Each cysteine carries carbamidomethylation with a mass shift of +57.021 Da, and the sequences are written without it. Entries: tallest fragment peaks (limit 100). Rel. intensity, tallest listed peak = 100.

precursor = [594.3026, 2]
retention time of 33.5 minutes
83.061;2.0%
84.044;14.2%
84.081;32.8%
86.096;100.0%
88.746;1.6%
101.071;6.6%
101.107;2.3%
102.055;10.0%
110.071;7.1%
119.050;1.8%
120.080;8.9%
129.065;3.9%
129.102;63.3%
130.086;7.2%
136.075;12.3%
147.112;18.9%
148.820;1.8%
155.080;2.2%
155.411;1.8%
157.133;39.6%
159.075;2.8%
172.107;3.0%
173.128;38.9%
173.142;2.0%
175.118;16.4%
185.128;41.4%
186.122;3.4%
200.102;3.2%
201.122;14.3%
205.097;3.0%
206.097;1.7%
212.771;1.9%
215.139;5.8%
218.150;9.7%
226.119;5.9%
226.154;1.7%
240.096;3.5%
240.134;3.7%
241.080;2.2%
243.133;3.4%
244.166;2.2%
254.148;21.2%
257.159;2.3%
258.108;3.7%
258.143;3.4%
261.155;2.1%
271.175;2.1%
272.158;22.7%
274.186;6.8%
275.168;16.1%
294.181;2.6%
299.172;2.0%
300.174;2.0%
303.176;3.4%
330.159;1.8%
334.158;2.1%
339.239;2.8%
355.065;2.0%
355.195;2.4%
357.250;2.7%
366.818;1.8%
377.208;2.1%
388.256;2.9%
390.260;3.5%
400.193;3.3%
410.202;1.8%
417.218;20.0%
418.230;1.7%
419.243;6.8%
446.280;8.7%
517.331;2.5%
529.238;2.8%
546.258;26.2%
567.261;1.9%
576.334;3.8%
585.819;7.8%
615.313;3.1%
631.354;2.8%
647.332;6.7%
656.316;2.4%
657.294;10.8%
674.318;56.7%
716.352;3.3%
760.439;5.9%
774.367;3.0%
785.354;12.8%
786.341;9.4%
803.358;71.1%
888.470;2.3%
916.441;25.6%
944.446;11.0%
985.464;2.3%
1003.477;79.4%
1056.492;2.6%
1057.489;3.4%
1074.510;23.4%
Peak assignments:
ion	m/z
y1 +R	175.118
y2 +Q	303.176
y3 +N	417.218
y4 +E	546.258
y5 +Q	674.318
y6 +E	803.358
y7 +L	916.441
y8 +S	1003.477
y9 +A	1074.510
b2 +LA	185.128
b3 +S	272.158
y3-NH3	400.193
y4-NH3	529.238
y5-H2O	656.316
y5-NH3	657.294
y6-H2O	785.354
y6-NH3	786.341
y8-H2O	985.464
y9-H2O	1056.492
y9-NH3	1057.489
b3-H2O	254.148
a2	157.133
a3	244.166
internal AS	159.075
internal SL-CO	173.128
internal SL	201.122
internal LE-CO	215.139
internal EQ-H2O	240.096
internal LE	243.133
internal EQ	258.108
imm E-H2O	84.044
imm L/I	86.096
imm Q	101.071
imm E	102.055
Possible peptides:
1. LASLEQENQR [0.99]
Error: -3.0 ppm; Share of listed intensity explained: 67%; Bonds covered: 9 of 9; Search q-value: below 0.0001; Source protein: Mitochondrial fission factor (MEDL_50433, A0A8S3U2X7); Organism: Mytilus edulis; Order not fixed by the main ion series: none

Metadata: The sample was taken from Mytilus edulis. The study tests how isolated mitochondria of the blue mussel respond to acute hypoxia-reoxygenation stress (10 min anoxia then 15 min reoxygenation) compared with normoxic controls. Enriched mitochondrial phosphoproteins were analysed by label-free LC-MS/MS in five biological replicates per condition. Digestive gland mitochondria; Pro-Q Diamond phosphoprotein enrichment; short SDS-PAGE, in-gel reduction, alkylation, trypsin digestion, StageTip cleanup; nano-LC reversed phase ESI-MS/MS on Q Exactive Plus, label-free. Proteolysis was carried out with trypsin.